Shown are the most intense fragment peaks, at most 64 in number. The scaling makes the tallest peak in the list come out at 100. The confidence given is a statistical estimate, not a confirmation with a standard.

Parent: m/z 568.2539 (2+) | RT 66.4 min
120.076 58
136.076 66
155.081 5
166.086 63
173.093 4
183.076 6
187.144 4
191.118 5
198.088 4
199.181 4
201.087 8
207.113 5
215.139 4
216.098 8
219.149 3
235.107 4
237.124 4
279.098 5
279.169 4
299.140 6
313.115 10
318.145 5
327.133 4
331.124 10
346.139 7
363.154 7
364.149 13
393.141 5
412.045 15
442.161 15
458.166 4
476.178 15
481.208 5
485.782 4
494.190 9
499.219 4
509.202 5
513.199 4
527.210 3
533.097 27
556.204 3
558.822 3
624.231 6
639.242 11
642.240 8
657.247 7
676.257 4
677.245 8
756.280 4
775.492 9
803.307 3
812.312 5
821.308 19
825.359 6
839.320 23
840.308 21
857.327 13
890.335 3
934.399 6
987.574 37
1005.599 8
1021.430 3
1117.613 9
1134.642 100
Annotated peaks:
m/z 166.086: y1 +F
m/z 279.169: y2 +I
m/z 201.087: b2 +EA
m/z 364.149: b3 +Y
m/z 527.210: b4 +Y
m/z 642.240: b5 +D
m/z 756.280: b6 +N
m/z 857.327: b7 +T
m/z 183.076: b2-H2O
m/z 346.139: b3-H2O
m/z 509.202: b4-H2O
m/z 624.231: b5-H2O
m/z 839.320: b7-H2O
m/z 840.308: b7-NH3
m/z 173.093: a2
m/z 499.219: a4
m/z 313.115: int DNT-H2O
m/z 331.124: int DNT
m/z 393.141: int YDN
m/z 442.161: int YYD
m/z 513.199: int AYYD
m/z 556.204: int YYDN
m/z 136.076: Y immonium
Sequence: EAYYDNTIF, probability 0.99
Elemental formula: C53H70N10O18
Theoretical neutral mass: 1134.4870 Da
Error: +5.5 ppm
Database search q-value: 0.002
Taxon: Homo sapiens
Neutral mass: 1134.493 Da
Order not fixed by the main ion series: E1-A2

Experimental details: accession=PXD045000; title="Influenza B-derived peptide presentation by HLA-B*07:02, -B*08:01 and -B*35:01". Material from Homo sapiens was analysed. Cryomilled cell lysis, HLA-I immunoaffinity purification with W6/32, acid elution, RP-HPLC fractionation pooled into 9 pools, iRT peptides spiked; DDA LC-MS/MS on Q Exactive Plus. The sample: strain: C1R.B*35:01; material: B-lymphoblastoid cells; genotype: transfected with HLA-B*35:01; treatment: uninfected; extract: HLA class I peptides immunopurified with W6/32 antibody; fraction: pool 3. Prep note: protease digestion skipped.